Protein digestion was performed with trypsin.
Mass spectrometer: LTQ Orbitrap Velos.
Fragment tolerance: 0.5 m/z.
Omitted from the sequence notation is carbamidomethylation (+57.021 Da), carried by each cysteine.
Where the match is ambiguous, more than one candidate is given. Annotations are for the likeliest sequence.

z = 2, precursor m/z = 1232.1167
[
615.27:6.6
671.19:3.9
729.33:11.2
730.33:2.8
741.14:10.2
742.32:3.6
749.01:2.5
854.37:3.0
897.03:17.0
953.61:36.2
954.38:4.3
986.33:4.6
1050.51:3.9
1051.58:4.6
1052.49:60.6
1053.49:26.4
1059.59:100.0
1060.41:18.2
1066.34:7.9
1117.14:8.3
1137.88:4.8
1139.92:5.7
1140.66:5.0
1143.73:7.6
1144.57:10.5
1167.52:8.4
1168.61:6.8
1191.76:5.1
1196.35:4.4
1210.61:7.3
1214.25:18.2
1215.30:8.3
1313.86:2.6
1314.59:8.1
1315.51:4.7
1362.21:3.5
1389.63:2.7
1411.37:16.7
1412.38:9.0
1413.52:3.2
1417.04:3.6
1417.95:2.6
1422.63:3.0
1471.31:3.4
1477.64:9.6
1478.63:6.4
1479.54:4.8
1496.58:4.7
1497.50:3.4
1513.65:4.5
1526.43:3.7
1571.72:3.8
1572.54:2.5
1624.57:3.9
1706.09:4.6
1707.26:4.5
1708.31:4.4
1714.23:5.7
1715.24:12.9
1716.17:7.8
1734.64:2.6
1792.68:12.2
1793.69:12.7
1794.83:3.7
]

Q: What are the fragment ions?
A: y5 615.27, y6 +N 729.33, y9 +PLI 1052.49, y10 +D 1167.52, y11 +F 1314.59, y12 +Y 1477.64, y15 +PAF 1792.68, y15^2+ 897.03, y16^2+ +L 953.61, y18^2+ +PD 1059.59, y19^2+ +D 1117.14, b6 671.19, b9 +PAF 986.33, b12 +YFD 1411.37, b15 +PLI 1734.64, y6 iso1 730.33, y9 iso1 1053.49, y10 iso1 1168.61, y11 iso1 1315.51, b12 iso1 1412.38, y12 iso1 1478.63, y15 iso1 1793.69

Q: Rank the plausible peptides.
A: TEDPDLPAFYFDPLINPISHR[+6.0201]
Confidence: 99%
Could also be: none close